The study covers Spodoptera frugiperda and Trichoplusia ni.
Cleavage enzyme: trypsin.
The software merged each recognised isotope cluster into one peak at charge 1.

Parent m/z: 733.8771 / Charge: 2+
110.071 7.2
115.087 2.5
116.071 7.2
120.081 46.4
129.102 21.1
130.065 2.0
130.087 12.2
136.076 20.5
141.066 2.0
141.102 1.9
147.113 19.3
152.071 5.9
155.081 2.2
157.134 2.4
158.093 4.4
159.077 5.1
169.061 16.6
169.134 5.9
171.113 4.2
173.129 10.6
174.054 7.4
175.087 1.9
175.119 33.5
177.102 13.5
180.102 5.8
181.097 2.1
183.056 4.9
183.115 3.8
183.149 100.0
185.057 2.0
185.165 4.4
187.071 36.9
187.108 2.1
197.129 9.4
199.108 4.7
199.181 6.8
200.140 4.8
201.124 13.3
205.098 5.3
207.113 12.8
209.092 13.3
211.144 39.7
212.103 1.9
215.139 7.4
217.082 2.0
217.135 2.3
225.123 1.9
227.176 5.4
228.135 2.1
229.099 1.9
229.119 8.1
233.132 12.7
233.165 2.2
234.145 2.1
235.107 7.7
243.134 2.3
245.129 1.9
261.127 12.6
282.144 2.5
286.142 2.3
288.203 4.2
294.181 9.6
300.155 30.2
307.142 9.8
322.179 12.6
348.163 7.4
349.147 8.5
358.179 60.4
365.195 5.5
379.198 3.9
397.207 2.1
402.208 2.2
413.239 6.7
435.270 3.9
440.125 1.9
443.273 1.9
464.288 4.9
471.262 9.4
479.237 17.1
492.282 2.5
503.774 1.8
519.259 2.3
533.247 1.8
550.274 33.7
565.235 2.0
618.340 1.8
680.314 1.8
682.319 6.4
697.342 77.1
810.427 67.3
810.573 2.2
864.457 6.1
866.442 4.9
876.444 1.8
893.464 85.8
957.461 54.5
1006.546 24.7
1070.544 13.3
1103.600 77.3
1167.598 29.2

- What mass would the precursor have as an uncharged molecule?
  1465.740 Da = 2 × (m/z − 1.00728).

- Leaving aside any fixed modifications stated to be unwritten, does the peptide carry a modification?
  Yes, the peptide has oxidation on M6 and oxidation to kynurenine on W11.

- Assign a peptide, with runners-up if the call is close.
  EGLPIM[Oxidation]IFANW[Trp->Kynurenin]R
Confidence: fairly confident, 90%

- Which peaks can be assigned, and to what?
  imm. F	120.081
y1-NH3	158.093
a2	159.077
b2-H2O	169.061
y1	175.119
b2	187.071
b3-H2O	282.144
b3	300.155
y2-NH3	348.163
internal PIM[Oxidation]	358.179
y2	365.195
b4-H2O	379.198
b4	397.207
internal LPIM[Oxidation]	471.262
y3	479.237
b5-H2O	492.282
y4-NH3	533.247
y4	550.274
y5-NH3	680.314
y5	697.342
y6	810.427
y7-CH4SO	893.464
y7	957.461
y8-CH4SO	1006.546
y8	1070.544
y9-CH4SO	1103.600
y9	1167.598

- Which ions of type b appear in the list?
  b2, b3 and b4.

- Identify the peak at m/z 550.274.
  For m/z 550.274, the assignment is y4: the last 4 residues (ANWR), charge 1+.

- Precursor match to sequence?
  By calculation the m/z is 733.8767, which means an error of +0.6 ppm.

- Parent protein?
  Acetyl-CoA carboxylase isoform X1 (LOC118280471, A0A9R0E1S2, Spodoptera frugiperda), residues 2056 to 2067 (not unique: other genes encoding it, 1).